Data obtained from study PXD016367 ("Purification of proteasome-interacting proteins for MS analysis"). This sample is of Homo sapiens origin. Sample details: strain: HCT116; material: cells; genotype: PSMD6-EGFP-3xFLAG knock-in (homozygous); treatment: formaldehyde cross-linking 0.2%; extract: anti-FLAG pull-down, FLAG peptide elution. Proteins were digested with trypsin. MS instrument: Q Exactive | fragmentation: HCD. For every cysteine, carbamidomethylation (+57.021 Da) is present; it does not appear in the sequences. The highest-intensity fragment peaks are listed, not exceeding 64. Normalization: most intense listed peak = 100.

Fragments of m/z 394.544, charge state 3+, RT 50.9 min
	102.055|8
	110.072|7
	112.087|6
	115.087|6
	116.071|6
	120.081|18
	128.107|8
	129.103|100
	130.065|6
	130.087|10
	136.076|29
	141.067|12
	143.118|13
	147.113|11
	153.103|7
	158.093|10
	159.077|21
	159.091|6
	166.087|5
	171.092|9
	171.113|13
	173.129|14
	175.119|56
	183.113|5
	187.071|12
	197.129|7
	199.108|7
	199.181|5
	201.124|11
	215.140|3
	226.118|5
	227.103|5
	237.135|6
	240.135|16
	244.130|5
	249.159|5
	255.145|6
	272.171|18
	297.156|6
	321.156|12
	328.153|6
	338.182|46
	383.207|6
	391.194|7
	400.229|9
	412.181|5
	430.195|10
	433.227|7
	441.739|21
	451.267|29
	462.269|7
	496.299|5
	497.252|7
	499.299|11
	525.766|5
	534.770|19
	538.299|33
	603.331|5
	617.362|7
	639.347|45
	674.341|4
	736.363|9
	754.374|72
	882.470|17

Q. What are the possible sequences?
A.
#1 LGEKDTSLYR | 0.99

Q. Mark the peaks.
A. y6+ 754.374, y1+ 175.119, y2+ 338.182, y5+ 639.347, y4+ 538.299, y3+ 451.267, imm. Y 136.076, y7++ 441.739, int GE-CO 159.077, y9++ 534.770, y7+ 882.470, int SL-CO 173.129, b2+ 171.113, a2+ 143.118, int GE 187.071, y2-NH3+ 321.156, int SL 201.124, int GEKD 430.195, y1-NH3+ 158.093, y6-H2O+ 736.363, imm. E 102.055, y7-NH3++ 433.227, y8-H2O++ 497.252, b2-H2O+ 153.103, imm. R-NH3 112.087, y9-H2O++ 525.766, int SL-H2O 183.113, int KD 244.130

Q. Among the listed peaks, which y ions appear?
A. y1, y2, y3, y4, y5, y6, y7 and y9.

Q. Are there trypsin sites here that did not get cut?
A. 1 (after K4).

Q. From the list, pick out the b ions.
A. b2.